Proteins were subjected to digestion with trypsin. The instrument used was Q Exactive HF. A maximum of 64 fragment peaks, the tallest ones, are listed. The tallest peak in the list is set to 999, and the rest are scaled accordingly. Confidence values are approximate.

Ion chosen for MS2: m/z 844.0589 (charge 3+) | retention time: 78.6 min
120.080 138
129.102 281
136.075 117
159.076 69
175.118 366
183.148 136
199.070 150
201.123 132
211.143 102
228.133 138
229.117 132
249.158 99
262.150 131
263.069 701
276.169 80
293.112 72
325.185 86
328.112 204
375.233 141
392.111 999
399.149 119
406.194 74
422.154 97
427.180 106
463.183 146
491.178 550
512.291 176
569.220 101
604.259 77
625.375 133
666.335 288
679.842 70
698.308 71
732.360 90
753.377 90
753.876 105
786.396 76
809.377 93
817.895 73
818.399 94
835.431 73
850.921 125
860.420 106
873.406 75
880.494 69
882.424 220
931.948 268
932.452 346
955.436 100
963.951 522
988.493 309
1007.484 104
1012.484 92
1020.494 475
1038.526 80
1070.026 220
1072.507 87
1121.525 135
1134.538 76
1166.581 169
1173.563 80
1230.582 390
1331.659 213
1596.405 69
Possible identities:
* M(ox)DEVIYEEFKGTGNM(ox)ELHLSR (99%)
Modified residues: oxidation on M1 and oxidation on M15 | Calculated mass: 2529.1516 Da | Matched intensity: 77% | Bonds covered: 16 of 20 | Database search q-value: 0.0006 | Precursor neutral mass: 2529.155 Da
Marked peaks: 120.080 [F immonium], 136.075 [Y immonium], 159.076 [int(GT)], 175.118 [y1], 199.070 [b2-CH4SO], 201.123 [int(LS)], 229.117 [int(EV)], 262.150 [y2], 263.069 [b2], 276.169 [int(FK)], 293.112 [int(YE)], 328.112 [b3-CH4SO], 375.233 [y3], 392.111 [b3], 406.194 [int(IYE)], 422.154 [int(YEE)], 427.180 [b4-CH4SO], 463.183 [a4], 491.178 [b4], 512.291 [y4], 569.220 [int(YEEF)], 604.259 [b5], 625.375 [y5], 679.842 [y12 2+], 753.377 [y13 2+], 753.876 [y13 2+ M+1], 809.377 [y14-NH3 2+], 817.895 [y14 2+], 818.399 [y14 2+ M+1], 873.406 [y15-H2O 2+], 882.424 [y15 2+], 931.948 [y16-CH4SO 2+], 932.452 [y16-CH4SO 2+ M+1], 955.436 [y16-NH3 2+], 963.951 [y16 2+], 988.493 [y17-CH4SO 2+], 1020.494 [y17 2+], 1070.026 [y18 2+], 1072.507 [y9], 1134.538 [y19 2+], 1166.581 [y11-CH4SO], 1173.563 [y10], 1230.582 [y11]